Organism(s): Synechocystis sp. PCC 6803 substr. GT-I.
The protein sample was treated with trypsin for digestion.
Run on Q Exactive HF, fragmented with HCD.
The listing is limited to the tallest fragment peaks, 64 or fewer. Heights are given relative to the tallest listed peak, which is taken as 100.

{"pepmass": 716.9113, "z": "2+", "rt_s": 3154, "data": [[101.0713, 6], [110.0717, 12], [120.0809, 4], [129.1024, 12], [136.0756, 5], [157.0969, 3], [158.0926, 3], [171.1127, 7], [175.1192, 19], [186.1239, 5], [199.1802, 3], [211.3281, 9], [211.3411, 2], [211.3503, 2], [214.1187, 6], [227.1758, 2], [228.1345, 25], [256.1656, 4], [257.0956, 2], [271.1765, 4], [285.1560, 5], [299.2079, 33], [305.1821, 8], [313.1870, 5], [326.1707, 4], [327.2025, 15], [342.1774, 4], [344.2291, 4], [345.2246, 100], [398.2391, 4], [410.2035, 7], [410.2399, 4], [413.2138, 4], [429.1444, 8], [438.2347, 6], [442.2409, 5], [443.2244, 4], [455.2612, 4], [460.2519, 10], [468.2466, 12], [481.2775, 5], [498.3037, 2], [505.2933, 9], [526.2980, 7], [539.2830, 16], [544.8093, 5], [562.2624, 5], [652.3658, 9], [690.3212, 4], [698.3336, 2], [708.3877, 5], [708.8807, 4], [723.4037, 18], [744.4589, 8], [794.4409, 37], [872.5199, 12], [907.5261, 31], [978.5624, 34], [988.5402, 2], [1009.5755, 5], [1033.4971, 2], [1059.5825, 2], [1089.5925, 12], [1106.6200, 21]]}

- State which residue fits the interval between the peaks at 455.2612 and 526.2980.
  The match is alanine (A): gap 71.0368, residue mass 71.0371.

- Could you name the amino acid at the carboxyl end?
  Residue: lysine (K).

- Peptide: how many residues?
  Residue count: 15.

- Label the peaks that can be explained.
  101.0713 → imm(Q)
129.1024 → y1-H2O+
136.0756 → imm(Y)
157.0969 → GV internal
171.1127 → b2+
214.1187 → GGV internal
228.1345 → b3+
256.1656 → ALA internal
285.1560 → GVQ internal
299.2079 → a4+
305.1821 → y3+
313.1870 → QAL internal
327.2025 → b4+
342.1774 → GGVQ internal
438.2347 → b5-NH3+
455.2612 → b5+
468.2466 → y4+
498.3037 → a6+
526.2980 → b6+
539.2830 → y5+
544.8093 → y11-H2O++
652.3658 → y6+
723.4037 → y7+
794.4409 → y8+
907.5261 → y9+
978.5624 → y10+
1089.5925 → y11-NH3+
1106.6200 → y11+

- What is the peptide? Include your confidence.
  1. LGGVQALAAIAYGTK (very high)